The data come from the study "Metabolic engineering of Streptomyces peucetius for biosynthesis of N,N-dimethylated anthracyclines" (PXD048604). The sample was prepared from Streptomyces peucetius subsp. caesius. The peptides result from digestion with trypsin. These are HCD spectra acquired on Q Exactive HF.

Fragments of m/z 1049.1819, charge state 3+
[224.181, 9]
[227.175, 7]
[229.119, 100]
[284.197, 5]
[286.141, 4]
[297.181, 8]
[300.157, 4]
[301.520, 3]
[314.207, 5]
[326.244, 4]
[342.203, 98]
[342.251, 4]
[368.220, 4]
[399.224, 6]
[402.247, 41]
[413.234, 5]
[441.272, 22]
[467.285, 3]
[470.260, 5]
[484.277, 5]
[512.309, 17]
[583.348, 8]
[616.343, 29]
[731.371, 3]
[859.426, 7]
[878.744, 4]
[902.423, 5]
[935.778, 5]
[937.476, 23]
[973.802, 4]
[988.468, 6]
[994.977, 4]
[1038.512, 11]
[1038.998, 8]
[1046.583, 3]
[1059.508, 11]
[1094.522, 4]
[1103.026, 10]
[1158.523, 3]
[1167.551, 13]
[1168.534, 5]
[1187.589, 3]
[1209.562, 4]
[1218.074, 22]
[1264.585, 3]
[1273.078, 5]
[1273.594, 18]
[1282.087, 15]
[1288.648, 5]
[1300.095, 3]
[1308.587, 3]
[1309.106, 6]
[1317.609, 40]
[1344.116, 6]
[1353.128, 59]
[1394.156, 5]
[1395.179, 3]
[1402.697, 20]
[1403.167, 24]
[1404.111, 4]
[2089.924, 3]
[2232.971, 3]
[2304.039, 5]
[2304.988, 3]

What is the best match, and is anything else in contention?
DLLVAAQTEESDTAREQTKAEQDVDQVR 99%

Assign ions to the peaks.
y3 (402.247), y5 (616.343), y6 (731.371), y7 (859.426), y8 (988.468), y9 (1059.508), y10 (1187.589), y11 (1288.648), y16^2 (937.476), y17^2 (994.977), y18^2 (1038.512), y19^2 (1103.026), y20^2 (1167.551), y21^2 (1218.074), y22^2 (1282.087), y23^2 (1317.609), y24^2 (1353.128), b2 (229.119), b3 (342.203), b4 (441.272), b5 (512.309), b6 (583.348), y5-17^2 (300.157), y19-17^2 (1094.522), y20-18^2 (1158.523), y21-17^2 (1209.562), y22-18^2 (1273.078), y22-17^2 (1273.594), y23-17^2 (1309.106), y24-18^2 (1344.116), y25-17^2 (1394.156), a3 (314.207), LL internal (227.175), LVA internal (284.197), LLV internal (326.244)

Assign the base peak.
The m/z 229.119 peak is b2, meaning the first 2 residues (DL), charge 1+.

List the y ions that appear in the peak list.
y3, y5, y6, y7, y8, y9, y10, y11, y16, y17, y18, y19, y20, y21, y22, y23 and y24.

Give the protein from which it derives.
C4-type zinc ribbon domain-containing protein (OGH68_10120, A0ABY6IJV6), residues 49 to 76.

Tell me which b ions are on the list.
b2, b3, b4, b5 and b6.